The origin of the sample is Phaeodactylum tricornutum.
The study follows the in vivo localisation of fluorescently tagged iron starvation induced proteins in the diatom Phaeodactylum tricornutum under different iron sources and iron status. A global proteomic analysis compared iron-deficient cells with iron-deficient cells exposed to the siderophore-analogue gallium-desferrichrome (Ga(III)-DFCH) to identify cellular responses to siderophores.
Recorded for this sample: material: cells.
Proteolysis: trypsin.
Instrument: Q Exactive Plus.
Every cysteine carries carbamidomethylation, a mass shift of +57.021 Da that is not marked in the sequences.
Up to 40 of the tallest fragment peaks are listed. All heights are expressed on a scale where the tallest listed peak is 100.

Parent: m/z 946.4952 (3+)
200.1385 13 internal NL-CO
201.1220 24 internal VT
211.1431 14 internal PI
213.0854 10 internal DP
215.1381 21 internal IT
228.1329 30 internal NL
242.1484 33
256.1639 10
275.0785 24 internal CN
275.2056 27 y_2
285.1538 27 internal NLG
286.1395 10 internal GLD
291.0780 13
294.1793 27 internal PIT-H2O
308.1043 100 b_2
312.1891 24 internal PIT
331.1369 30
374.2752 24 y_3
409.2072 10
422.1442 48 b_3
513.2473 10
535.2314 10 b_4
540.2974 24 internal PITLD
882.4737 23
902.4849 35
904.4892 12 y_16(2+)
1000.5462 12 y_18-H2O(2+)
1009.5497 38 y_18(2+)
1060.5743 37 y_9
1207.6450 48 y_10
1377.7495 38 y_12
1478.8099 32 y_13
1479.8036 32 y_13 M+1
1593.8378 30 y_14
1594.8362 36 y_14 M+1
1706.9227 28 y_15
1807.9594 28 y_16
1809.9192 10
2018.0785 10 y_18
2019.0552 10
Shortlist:
* FCNLGLDPITLDTGLFDEVTEIVKK: secure, 99%
Elemental formula: C128H205N29O41S
Share of listed intensity explained: 82%
Cleavages seen: 13 of 24
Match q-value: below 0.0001
From protein: NAD-dependent epimerase/dehydratase domain-containing protein (PTTT1_LOCUS6303, A0A8J9S0J9)
Position in protein: 287-311
Protein's organism: Phaeodactylum tricornutum
Neutral mass: 2836.464 Da
Residues the ladder does not order: F1-C2, G5-D7, P8-I9, G14-L15, D17-I22